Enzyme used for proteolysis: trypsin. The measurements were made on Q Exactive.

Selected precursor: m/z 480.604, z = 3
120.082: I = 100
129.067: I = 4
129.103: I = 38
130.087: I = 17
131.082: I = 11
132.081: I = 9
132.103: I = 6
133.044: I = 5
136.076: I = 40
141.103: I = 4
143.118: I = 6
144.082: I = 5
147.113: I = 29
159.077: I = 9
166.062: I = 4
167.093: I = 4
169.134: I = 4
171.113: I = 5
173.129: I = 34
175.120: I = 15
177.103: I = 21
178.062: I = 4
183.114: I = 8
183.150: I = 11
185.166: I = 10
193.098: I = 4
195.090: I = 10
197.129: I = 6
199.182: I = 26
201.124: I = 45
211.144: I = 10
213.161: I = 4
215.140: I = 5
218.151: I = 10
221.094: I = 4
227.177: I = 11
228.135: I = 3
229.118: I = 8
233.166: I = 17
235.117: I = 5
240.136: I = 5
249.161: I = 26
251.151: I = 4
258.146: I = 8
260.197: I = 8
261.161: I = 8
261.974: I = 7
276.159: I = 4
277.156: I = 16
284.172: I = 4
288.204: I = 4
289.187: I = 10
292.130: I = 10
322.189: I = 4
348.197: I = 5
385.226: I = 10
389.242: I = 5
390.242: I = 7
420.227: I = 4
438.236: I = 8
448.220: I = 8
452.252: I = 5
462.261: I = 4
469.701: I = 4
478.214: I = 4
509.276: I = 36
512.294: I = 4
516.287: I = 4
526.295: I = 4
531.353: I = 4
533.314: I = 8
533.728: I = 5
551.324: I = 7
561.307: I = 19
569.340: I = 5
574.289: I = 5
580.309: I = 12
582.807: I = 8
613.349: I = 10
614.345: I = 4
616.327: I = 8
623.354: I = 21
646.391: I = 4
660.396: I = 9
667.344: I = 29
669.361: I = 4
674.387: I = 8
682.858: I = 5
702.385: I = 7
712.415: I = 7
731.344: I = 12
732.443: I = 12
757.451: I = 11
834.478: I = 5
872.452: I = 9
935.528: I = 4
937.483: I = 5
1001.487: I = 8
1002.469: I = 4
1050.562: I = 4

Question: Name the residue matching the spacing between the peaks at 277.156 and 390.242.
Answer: The spacing comes out at 113.086. That corresponds to leucine or isoleucine (L/I), residue mass 113.084.

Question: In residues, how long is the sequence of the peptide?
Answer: 15 residues long.

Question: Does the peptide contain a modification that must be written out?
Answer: None to report.

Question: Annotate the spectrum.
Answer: y1 +K at 147.113 | y2 +A at 218.151 | y3 +A at 289.187 | y4 +Y at 452.252 | y5 +G at 509.276 | y6 +A at 580.309 | y7 +S at 667.344 | y11 at 937.483 | y12 +L at 1050.562 | b2 +YI at 277.156 | b3 +I at 390.242 | b7 at 674.387 | y1-H2O at 129.103 | y1-NH3 at 130.087 | y2-NH3 at 201.124 | a2 at 249.161 | a7 at 646.391 | int(LGG) at 228.135 | int(VSA-H2O) at 240.136 | int(VSA) at 258.146 | int(AGY) at 292.130 | imm(Y) at 136.076

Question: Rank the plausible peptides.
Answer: YIILGGGVSAGYAAK
Confidence: very high